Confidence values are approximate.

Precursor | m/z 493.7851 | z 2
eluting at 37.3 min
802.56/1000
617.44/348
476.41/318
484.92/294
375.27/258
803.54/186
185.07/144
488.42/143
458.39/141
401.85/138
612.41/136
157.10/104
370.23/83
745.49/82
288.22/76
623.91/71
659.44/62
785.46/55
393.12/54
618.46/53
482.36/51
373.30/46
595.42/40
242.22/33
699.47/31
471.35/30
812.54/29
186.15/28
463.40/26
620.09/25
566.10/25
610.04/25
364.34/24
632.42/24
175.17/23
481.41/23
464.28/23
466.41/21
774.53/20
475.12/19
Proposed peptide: ALGQELSLR, confident, 99%
Mods: none
Explained intensity: 82%
Bonds covered: 8 of 8
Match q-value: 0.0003
Observed mass: 985.556 Da
Peak assignments:
802.56  y7
617.44  y5
484.92  precursor-H2O 2+
375.27  y3
803.54  y7 iso1
185.07  b2
488.42  y4
458.39  y8 2+
401.85  y7 2+
612.41  b6
157.10  a2 or y1-H2O
370.23  b4
745.49  y6
288.22  y2
785.46  y7-NH3
618.46  y5 iso1
482.36  b5-NH3
373.30  y6 2+
595.42  b6-NH3
242.22  b3
699.47  b7
812.54  b8
175.17  y1
481.41  b5-H2O

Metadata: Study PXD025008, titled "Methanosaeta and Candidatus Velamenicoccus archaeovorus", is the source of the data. Recorded for this sample: run type: fraction series; organism: Methanosaeta and Candidatus Velamenicoccus archaeovorus (enrichment culture); material: cells; medium: methanogenic medium with limonene as carbon source; extract: 10 000 S pellet (10kS cells); fraction: gel slice 10. Digestion: trypsin. MS/MS on LTQ Orbitrap Velos, fragmentation by CID. Fragments were measured at unit resolution, so match them within 0.5 m/z.